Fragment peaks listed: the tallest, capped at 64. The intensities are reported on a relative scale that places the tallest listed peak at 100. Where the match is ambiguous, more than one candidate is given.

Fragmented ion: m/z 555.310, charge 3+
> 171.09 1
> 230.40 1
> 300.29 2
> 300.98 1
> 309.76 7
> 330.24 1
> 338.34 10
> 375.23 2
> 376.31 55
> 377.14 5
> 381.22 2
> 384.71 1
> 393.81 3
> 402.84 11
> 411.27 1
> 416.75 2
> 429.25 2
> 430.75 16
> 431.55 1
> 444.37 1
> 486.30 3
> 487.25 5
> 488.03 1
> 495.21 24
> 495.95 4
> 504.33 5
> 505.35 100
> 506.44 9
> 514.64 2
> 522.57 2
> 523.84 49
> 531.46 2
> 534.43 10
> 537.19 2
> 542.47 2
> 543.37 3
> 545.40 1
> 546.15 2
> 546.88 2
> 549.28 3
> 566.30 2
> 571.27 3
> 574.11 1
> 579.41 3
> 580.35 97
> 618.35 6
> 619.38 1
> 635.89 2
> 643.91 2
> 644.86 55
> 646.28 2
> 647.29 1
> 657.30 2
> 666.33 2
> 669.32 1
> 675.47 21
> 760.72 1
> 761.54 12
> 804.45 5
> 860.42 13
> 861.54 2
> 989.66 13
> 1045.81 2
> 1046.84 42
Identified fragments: 309.76 is y3 2+ | 338.34 is y4 2+ | 376.31 is y1 | 377.14 is y1 iso1 | 393.81 is y5-H2O 2+ | 402.84 is y5 2+ | 430.75 is b6 2+ | 486.30 is b7-H2O 2+ | 487.25 is y2-H2O | 495.21 is b7 2+ | 505.35 is y2 | 506.44 is y2 iso1 | 523.84 is b8 2+ | 571.27 is b9-H2O 2+ | 580.35 is b9 2+ | 618.35 is y3 | 619.38 is y3 iso1 | 644.86 is b10 2+ | 657.30 is y4-H2O | 675.47 is y4 | 761.54 is b5 | 804.45 is y5 | 860.42 is b6 | 861.54 is b6 iso1 | 989.66 is b7 | 1046.84 is b8
Best candidate: [TMT6plex]-STLDDVEGLEK[TMT6plex]
Chance of being right: 0.99
Formula: C66[13C]8H124N14[15N]2O26
Monoisotopic mass: 1662.9082 Da
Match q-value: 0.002
Source protein: Citrate lyase alpha chain (PAPYR_9652, A0ABQ8U7X2)
Observed mass: 1662.908 Da

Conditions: Sample species: Paratrimastix pyriformis. Conditions of this sample: material: cells; tmt channels: differential centrifugation subcellular fractions (LOPIT). The peptides result from digestion with trypsin. MS2 spectra: CID, acquired on Orbitrap Fusion. Expect fragment mass errors of up to 0.5 m/z.